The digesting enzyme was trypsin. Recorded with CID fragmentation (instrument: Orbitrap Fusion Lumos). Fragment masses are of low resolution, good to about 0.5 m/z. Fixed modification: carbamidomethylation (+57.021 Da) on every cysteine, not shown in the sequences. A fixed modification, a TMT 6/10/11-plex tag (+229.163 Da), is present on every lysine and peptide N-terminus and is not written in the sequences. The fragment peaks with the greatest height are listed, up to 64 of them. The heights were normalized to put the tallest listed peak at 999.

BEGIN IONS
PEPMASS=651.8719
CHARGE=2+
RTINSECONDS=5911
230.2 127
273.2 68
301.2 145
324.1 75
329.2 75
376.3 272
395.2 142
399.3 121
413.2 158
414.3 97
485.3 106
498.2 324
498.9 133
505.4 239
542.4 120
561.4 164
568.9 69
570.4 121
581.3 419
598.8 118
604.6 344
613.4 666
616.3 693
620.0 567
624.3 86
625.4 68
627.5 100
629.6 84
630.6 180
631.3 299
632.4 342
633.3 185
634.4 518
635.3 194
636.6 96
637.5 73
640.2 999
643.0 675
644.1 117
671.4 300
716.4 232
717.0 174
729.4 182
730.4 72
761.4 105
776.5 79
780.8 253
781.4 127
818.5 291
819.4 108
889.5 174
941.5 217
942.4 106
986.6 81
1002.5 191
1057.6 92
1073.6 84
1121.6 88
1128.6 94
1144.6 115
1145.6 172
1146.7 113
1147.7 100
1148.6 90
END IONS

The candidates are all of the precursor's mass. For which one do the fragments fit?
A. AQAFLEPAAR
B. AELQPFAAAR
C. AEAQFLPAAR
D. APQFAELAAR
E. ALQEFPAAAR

E, that is, ALQEFPAAAR.

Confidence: 0.99
Peaks accounted for:
a1	273.2
b1	301.2
b2	414.3
y5	485.3
b3	542.4
y6	632.4
y6 M+1	633.3
precursor-H2O++	643.0
b4	671.4
y7	761.4
b5	818.5
b5 M+1	819.4
y8	889.5
b7	986.6
y9	1002.5
b8	1057.6
b9	1128.6